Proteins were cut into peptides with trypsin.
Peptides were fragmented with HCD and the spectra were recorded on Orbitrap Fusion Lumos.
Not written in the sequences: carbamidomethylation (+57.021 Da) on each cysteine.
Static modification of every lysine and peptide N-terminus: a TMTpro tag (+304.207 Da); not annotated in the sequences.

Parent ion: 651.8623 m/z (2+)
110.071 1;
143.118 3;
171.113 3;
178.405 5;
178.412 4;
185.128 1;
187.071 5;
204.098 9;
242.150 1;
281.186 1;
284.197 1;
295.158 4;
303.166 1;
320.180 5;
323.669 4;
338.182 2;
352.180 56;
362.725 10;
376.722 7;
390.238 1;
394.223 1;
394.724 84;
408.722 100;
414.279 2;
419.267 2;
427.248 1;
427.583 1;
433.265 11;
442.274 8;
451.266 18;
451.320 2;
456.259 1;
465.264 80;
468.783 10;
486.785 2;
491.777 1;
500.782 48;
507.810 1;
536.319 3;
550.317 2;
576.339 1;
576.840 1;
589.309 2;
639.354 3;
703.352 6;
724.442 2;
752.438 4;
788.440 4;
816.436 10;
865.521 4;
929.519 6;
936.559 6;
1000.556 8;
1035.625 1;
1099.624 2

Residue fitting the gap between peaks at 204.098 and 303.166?
The gap amounts to 99.068; the matching residue is valine (V) at residue mass 99.068.

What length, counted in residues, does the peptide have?
Length: 10 residues.

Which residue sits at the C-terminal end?
Asparagine, i.e. N.

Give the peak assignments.
110.071 -> imm H, 143.118 -> int GI-28, 171.113 -> int GI, 185.128 -> int LA, 187.071 -> y2-17, 204.098 -> y2, 242.150 -> int AVA, 284.197 -> int GIL, 303.166 -> y3, 408.722 -> b5^2, 414.279 -> a1, 442.274 -> b1, 456.259 -> b6-18^2, 465.264 -> b6^2, 491.777 -> b7-18^2, 500.782 -> b7^2, 550.317 -> b8^2, 589.309 -> b2, 639.354 -> b4-64, 703.352 -> b4, 752.438 -> b5-64, 788.440 -> a5, 816.436 -> b5, 865.521 -> b6-64, 929.519 -> b6, 936.559 -> b7-64, 1000.556 -> b7, 1035.625 -> b8-64, 1099.624 -> b8

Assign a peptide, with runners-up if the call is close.
HM(+15.99)GGILAVAN (99%)

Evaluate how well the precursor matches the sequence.
The theoretical m/z is 651.8616, which gives an error of +1.1 ppm.

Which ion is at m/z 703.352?
m/z 703.352 is identified as b4, representing the first 4 residues (HMGG), charge 1+.